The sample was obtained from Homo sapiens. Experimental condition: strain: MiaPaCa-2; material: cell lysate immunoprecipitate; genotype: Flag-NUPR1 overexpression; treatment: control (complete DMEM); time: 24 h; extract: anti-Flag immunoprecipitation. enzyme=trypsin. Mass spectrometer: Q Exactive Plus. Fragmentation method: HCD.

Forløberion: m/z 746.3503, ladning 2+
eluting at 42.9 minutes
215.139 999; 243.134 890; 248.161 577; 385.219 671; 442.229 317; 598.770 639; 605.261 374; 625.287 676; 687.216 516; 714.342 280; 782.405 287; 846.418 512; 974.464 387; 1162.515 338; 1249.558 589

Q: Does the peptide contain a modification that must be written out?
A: Yes, the peptide has oxidation on M8.

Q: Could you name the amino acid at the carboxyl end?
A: Lysine, K.

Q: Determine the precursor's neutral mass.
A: It is 1490.686 Da, since (m/z − 1.00728) × 2 gives that value.

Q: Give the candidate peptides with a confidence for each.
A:
#1 LESGMQNM(ox)SIHTK	secure

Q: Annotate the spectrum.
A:
215.139: a2
243.134: b2
248.161: y2
385.219: y3
625.287: y11^2
846.418: y7
974.464: y8
1162.515: y10
1249.558: y11

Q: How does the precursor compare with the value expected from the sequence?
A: Calc. m/z 746.3502, error +0.2 ppm.

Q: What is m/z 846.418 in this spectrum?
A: Identity of m/z 846.418: y7 - the last 7 residues (NMSIHTK), charge 1+.

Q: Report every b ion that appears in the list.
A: b2.